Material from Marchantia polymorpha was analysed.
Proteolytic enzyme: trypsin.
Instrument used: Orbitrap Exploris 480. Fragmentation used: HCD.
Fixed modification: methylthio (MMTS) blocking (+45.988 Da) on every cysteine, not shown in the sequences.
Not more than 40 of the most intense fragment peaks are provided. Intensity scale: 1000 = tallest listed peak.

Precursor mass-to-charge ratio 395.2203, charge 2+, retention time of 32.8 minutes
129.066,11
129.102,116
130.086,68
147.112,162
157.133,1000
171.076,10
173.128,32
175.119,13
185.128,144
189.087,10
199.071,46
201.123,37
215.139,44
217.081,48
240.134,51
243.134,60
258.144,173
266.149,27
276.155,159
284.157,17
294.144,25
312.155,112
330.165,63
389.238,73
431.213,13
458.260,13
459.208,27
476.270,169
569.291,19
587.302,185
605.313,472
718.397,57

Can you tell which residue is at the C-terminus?
Lysine, symbol K.

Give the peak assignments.
147.112 = y1+ +K, 276.155 = y2+ +E, 389.238 = y3+ +L, 476.270 = y4+ +S, 605.313 = y5+ +E, 718.397 = y6+ +I, 185.128 = b2+ +AI, 129.102 = y1-H2O+, 130.086 = y1-NH3+, 258.144 = y2-H2O+, 458.260 = y4-H2O+, 587.302 = y5-H2O+, 157.133 = a2+, 173.128 = int SL-CO, 189.087 = int ES-CO, 199.071 = int ES-H2O, 201.123 = int SL, 215.139 = int IE-CO, 217.081 = int ES, 243.134 = int IE, 312.155 = int IES-H2O, 330.165 = int IES, 459.208 = int ESLE

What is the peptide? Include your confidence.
{"AIESLEK": 0.99}

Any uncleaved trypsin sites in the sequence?
No missed sites.

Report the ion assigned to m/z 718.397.
m/z 718.397 represents y6+, namely the last 6 residues (IESLEK), charge 1+.

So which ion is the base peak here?
m/z 157.133 corresponds to a2+, i.e. the first 2 residues (AI), charge 1+, minus CO.

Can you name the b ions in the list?
b2.